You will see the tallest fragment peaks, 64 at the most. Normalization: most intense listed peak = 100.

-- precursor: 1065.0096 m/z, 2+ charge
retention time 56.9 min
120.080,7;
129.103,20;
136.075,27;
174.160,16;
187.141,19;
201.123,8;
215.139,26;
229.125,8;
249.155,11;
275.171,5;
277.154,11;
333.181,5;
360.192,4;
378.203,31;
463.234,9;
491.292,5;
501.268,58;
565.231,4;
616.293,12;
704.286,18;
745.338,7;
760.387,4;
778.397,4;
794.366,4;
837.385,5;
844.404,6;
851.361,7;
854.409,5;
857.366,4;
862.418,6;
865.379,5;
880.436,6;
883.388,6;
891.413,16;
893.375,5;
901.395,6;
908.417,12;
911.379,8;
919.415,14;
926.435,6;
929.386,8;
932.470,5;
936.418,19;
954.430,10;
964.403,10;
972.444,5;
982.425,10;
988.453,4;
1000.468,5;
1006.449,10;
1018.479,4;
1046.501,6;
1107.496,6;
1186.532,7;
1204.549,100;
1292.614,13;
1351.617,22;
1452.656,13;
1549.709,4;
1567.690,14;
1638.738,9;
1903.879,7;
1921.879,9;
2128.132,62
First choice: TLYLADTFPTNFEDPEGAK
Confidence in the match: 0.99
Lower-ranked matches: none in contention
PTMs: none
Chemical formula: C97H141N21O33
Monoisotopic mass: 2128.0001 Da
Precursor mass error: +2.2 ppm
Explained intensity: 54%
Bond coverage: 13 of 18
Residues the ladder does not order: T1-L2, N11-F12, P15-E16, G17-K19
Fragment annotation:
ion	m/z
y3	275.171
y5	501.268
y6	616.293
y7	745.338
y9	1006.449
y10	1107.496
y11	1204.549
y12	1351.617
y13	1452.656
y14	1567.690
y15	1638.738
b2	215.139
b3	378.203
b4	491.292
b7	778.397
y1-H2O	129.103
y2-NH3	201.123
y11-H2O	1186.532
b3-H2O	360.192
b7-H2O	760.387
int. LY	277.154
int. PTNFED	704.286
immonium F	120.080
immonium Y	136.075

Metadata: The enzyme used for digestion was trypsin.